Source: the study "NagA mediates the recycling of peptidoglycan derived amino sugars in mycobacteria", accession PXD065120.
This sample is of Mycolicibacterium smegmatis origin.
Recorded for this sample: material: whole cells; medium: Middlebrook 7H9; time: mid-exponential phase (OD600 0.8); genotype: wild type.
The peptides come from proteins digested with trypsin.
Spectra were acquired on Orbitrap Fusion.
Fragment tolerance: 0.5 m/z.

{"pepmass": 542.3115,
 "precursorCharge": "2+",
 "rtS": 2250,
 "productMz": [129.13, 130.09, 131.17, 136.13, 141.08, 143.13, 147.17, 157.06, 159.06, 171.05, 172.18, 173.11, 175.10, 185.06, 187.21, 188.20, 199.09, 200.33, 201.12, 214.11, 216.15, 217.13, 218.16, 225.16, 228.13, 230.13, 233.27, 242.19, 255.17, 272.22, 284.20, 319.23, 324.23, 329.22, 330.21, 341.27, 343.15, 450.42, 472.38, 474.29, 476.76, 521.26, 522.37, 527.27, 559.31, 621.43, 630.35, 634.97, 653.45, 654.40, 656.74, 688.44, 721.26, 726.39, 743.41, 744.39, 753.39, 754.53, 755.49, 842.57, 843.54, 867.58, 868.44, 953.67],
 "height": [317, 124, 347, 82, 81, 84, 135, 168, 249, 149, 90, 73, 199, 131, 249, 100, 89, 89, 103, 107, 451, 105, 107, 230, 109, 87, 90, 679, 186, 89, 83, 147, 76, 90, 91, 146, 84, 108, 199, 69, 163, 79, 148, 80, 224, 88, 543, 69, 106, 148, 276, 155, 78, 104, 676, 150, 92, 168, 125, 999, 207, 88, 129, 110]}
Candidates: {"LQVLASEAPR": 0.99}
Formula: C47H82N14O15; Calculated mass: 1082.6084 Da; Matched intensity: 44%; Bonds covered: 8 of 9; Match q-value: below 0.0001; Protein: Amino acid-binding ACT (MSMEI_2303, I7FJ13); Location: 105-114; Observed mass: 1082.608 Da
Peak labels: [(175.10, "y1 +R"), (272.22, "y2 +P"), (343.15, "y3 +A"), (472.38, "y4 +E"), (559.31, "y5 +S"), (630.35, "y6 +A"), (743.41, "y7 +L"), (842.57, "y8 +V"), (242.19, "b2 +LQ"), (341.27, "b3 +V"), (255.17, "y2-NH3"), (726.39, "y7-NH3"), (225.16, "b2-NH3"), (324.23, "b3-NH3"), (214.11, "a2"), (744.39, "y7 iso1"), (843.54, "y8 iso1")]